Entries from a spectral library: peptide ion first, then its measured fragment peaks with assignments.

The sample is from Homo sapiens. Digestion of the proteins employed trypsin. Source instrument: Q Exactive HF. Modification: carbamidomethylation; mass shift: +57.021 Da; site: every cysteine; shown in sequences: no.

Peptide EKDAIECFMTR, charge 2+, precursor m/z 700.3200
101.236 8
101.397 9
110.071 14
120.082 10 imm F
121.064 8
129.103 100
130.435 9
136.076 15
175.119 21 y1
208.296 9
213.086 10
219.411 9
222.123 9
229.120 9
240.134 39 b2-18
373.169 9 b3
386.498 9
412.609 13
437.410 11
445.460 9
714.306 13 y5
735.039 11
843.343 43 y6
956.427 35 y7
1027.467 17 y8
1142.494 62 y9
P(correct): 0.99

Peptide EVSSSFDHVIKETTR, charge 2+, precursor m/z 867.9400
110.072 6 imm H
134.621 6
136.076 12
175.119 11 y1
183.113 9
201.123 51 a2
211.107 7 b2-18
229.118 24 b2
244.093 7
246.377 5
298.140 22 b3-18
305.984 8
377.214 26 y3
454.192 6
492.285 39 y8^2+
506.256 22 y4
524.199 9
540.792 6 y9-18^2+
617.672 5
623.326 9 y10^2+
634.353 57 y5
666.846 21 y11^2+
710.359 21 y12^2+
747.436 75 y6
753.882 72 y13^2+
803.416 10 y14^2+
828.912 6
846.498 39 y7
850.415 11
858.933 100 parent-18^2+
859.422 34 parent-17^2+
889.359 20 b8
983.566 60 y8
988.432 9 b9
1098.592 38 y9
1245.646 25 y10
1332.672 21 y11
1382.683 6
1419.691 11
1506.746 12 y13
P(correct): 0.99